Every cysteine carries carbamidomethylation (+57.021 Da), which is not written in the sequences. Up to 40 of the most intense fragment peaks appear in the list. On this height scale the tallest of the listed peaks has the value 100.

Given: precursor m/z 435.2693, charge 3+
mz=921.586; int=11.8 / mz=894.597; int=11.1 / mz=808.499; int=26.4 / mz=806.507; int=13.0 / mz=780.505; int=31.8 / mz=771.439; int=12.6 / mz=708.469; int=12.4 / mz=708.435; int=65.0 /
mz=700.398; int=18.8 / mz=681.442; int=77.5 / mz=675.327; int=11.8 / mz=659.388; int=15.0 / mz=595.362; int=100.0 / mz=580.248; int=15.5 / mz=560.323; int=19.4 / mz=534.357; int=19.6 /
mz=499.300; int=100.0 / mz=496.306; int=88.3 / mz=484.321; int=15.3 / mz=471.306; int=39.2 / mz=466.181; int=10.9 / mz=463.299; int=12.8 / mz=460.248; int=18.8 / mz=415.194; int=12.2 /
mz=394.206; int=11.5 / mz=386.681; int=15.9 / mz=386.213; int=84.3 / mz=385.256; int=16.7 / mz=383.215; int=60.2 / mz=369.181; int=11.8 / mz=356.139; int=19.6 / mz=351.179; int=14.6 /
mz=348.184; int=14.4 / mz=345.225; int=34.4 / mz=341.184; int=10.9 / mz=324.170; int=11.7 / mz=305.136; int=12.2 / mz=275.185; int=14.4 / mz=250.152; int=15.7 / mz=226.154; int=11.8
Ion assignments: b(4)++ = 250.15 | b(3)-NH3+ = 369.18 | y(3)+ = 383.22 | b(3)+ = 386.21 | int LVIH = 463.30 | a(4)+ = 471.31 | y(4)+ = 496.31 | b(4)+ = 499.30 | y(5)+ = 595.36 | a(7)+ = 780.51 | b(7)+ = 808.50 | b(8)+ = 921.59
Ranking:
#1 RTQLPLVIHAR: 99%
PTMs: none; Theoretical neutral mass: 1302.7884 Da

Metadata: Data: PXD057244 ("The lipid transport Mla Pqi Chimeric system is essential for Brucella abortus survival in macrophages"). The sample material stems from Brucella abortus. Sample details: material: cell lysate; extract: Strep-tag affinity pull-down of MpcA (MagStrep XT beads). The proteins were cleaved with trypsin. The mass spectrometer used for acquisition was timsTOF Pro.